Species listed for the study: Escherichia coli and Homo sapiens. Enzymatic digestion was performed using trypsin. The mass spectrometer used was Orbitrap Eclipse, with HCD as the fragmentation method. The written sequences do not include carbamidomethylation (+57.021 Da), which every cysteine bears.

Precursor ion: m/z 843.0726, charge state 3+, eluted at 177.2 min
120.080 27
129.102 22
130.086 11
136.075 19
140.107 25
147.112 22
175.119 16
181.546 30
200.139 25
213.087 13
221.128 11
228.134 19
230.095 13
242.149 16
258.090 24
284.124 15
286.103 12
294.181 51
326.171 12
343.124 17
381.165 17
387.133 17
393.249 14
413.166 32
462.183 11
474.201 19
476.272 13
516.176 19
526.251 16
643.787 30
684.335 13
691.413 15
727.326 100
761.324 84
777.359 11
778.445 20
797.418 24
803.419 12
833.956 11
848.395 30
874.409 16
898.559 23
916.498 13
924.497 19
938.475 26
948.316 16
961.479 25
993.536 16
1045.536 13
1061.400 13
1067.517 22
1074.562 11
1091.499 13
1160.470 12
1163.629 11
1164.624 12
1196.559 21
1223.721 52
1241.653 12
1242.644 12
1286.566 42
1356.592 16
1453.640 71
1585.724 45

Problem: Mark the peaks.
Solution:
147.112 y1 +K
294.181 y2 +F
393.249 y3 +V
691.413 y6 +GQL
778.445 y7 +S
938.475 y8 +C
1067.517 y9 +E
1196.559 y10 +E
1356.592 y11 +C
1453.640 y12 +P
727.326 y12++
474.201 b5
777.359 b8 +VFG
848.395 b9 +A
961.479 b10 +L
1074.562 b11 +L
129.102 y1-H2O
130.086 y1-NH3
242.149 int(GAL)
387.133 int(PCE)
516.176 int(PCEE)
120.080 imm F

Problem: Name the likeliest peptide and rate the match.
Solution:
1) VADGMVFGALLPCEECSGQLVFK (prob. 99%)

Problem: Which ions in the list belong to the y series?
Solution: y1, y2, y3, y6, y7, y8, y9, y10, y11 and y12.

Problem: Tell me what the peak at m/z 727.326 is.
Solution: The signal at m/z 727.326 corresponds to y12++, namely the last 12 residues (PCEECSGQLVFK), charge 2+.

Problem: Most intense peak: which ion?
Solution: m/z 727.326 is labelled y12++, which refers to the last 12 residues (PCEECSGQLVFK), charge 2+.

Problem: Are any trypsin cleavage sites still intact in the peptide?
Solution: Missed sites: 0.